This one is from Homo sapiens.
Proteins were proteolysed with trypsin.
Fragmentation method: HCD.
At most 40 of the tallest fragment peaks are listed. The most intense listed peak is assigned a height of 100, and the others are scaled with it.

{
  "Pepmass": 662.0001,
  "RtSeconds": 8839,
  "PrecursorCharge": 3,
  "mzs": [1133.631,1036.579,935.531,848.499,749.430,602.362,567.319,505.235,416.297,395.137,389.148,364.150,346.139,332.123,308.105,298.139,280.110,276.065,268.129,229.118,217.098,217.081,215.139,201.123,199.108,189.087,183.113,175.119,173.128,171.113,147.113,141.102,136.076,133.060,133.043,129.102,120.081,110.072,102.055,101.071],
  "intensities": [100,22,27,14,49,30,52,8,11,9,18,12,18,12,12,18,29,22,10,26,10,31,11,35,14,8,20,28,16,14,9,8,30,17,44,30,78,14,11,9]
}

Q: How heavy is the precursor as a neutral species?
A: Neutral mass = 3 × (m/z − 1.00728) = 1982.978 Da.

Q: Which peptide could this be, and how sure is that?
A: IDC(+57.02)FSEVPTSVFGEKLR (0.99)

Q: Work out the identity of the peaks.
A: y1 (175.119), y3 (416.297), y5 (602.362), y6 (749.430), y7 (848.499), y8 (935.531), y9 (1036.579), y10 (1133.631), y10 2+ (567.319), b2 (229.118), b3 (389.148), a2 (201.123), internal PT-CO (171.113), internal TS (189.087), internal PT (199.108), internal SE (217.081), internal DC(+57.02) (276.065), internal C(+57.02)F-CO (280.110), internal C(+57.02)F (308.105), internal FSE-H2O (346.139), internal FSE (364.150), internal C(+57.02)FS (395.137), imm(E) (102.055), imm(F) (120.081), imm(C(cam)) (133.043)

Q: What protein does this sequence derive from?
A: Nucleolar protein 56 (NOP56, O00567), residues 382 to 398.

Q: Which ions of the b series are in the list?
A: b2 and b3.